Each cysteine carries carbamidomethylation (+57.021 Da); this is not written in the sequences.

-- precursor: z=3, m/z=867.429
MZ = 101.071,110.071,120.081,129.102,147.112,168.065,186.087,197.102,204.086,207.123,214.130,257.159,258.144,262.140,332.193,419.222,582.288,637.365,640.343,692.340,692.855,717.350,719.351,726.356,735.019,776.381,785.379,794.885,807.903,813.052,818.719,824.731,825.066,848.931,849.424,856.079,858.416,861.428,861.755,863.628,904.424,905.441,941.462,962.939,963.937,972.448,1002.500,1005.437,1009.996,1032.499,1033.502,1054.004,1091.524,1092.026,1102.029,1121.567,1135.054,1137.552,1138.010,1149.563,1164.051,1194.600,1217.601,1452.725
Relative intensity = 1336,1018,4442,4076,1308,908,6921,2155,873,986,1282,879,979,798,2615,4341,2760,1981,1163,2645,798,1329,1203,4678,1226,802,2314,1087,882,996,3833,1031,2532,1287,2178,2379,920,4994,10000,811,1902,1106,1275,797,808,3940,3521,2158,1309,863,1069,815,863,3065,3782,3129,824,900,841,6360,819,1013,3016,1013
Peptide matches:
1. GRLPSEFSQFPHGQKGQHYSGQK (99%)
Modifications: none
Calculated mass: 2599.2680 Da
Explained intensity: 67%
Species: Homo sapiens
Peaks accounted for:
Imm-Q: 101.071
Imm-H: 110.071
Imm-F: 120.081
y1-18: 129.102
y1: 147.112
int(GQ): 186.087
b2-17: 197.102
b2: 214.130
y2-18: 257.159
y2-17: 258.144
y3: 332.193
y4: 419.222
y5: 582.288
b6: 640.343
b12(2+): 692.340
y13-18(2+): 717.350
y6: 719.351
y13(2+): 726.356
b14-17(2+): 776.381
b15(2+): 848.931
precursor-18(3+): 861.428
precursor-17(3+): 861.755
y8: 904.424
b17(2+): 941.462
y17-17(2+): 972.448
b9: 1002.500
b18(2+): 1009.996
b19(2+): 1091.524
a10: 1121.567
b20(2+): 1135.054
y20(2+): 1137.552
b10: 1149.563
y11: 1217.601

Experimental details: The sample is from Homo sapiens. Enzyme used for proteolysis: trypsin. The fragments were produced by HCD.